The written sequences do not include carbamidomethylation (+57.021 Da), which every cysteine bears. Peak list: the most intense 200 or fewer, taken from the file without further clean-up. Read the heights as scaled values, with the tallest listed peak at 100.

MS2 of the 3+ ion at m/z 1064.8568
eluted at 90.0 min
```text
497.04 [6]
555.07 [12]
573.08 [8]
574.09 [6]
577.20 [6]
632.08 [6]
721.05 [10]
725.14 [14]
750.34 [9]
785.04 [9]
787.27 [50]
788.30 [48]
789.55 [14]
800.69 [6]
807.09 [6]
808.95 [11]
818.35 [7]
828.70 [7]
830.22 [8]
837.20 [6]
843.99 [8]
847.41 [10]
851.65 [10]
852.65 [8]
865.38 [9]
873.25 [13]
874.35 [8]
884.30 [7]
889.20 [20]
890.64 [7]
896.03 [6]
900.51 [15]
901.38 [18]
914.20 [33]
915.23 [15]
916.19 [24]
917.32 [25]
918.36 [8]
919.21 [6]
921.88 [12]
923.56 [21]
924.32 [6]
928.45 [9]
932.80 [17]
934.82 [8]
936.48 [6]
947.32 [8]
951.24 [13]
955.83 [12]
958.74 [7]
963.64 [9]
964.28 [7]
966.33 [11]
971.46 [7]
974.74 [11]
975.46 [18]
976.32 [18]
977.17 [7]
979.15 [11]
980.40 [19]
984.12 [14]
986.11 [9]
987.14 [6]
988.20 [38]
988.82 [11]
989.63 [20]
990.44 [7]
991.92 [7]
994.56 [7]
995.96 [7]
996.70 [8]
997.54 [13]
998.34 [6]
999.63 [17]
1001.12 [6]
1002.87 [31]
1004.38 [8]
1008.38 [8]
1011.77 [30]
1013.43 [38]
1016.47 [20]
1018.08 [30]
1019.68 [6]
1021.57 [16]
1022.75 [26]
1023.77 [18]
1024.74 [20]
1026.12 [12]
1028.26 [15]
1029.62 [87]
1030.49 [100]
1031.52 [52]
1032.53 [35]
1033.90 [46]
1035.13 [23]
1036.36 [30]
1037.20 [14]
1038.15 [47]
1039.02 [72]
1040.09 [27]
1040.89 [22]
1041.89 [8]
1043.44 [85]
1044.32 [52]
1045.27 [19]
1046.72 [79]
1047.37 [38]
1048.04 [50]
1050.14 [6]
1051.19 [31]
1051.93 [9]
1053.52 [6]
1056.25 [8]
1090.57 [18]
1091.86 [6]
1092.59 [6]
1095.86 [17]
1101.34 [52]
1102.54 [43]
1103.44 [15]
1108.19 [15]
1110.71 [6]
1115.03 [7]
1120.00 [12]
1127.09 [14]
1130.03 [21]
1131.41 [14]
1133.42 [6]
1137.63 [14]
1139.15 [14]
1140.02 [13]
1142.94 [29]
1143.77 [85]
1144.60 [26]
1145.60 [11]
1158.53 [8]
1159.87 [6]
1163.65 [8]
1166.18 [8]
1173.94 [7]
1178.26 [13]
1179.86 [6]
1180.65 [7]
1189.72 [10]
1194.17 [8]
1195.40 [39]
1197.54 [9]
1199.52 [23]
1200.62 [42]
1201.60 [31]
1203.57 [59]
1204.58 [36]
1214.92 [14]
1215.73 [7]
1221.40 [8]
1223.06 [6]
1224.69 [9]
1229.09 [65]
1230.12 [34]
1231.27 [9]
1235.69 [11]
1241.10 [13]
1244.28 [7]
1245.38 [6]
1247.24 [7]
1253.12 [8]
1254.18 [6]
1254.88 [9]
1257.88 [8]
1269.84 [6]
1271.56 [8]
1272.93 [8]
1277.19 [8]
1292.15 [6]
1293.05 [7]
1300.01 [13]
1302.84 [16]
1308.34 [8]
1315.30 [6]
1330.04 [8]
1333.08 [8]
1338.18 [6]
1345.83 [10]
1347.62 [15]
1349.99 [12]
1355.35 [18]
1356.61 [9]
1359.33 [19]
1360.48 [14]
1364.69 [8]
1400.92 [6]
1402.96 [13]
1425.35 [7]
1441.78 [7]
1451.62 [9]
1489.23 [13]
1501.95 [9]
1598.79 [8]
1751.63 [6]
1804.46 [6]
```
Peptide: DWAGGFLDLREDLQGATFVGQEPLTSDVR
Confidence: high, 90%
Elemental formula: C141H214N38O47 | Theoretical neutral mass: 3191.5524 Da | Mass error: -1.2 ppm | Precursor neutral mass: 3191.549 Da | Residues the ladder does not order: D1-D8, L9-R10, E11-Q14, G15-T17, G20-Q21, P23-L24, S26-R29
Peak labels:
ion	m/z
y5	577.20
y7	787.27
b14(2+)	808.95
y8	916.19
b17(2+)	923.56
b19(2+)	1046.72
y10	1101.34
b10	1131.41
b21(2+)	1139.15
y21(2+)	1166.18
y11	1200.62
y11+i	1201.60
b22(2+)	1203.57
y12	1347.62
b25(2+)	1359.33

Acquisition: Digest: trypsin. Fragmentation by CID. Fragments were measured at unit resolution, so match them within 0.5 m/z.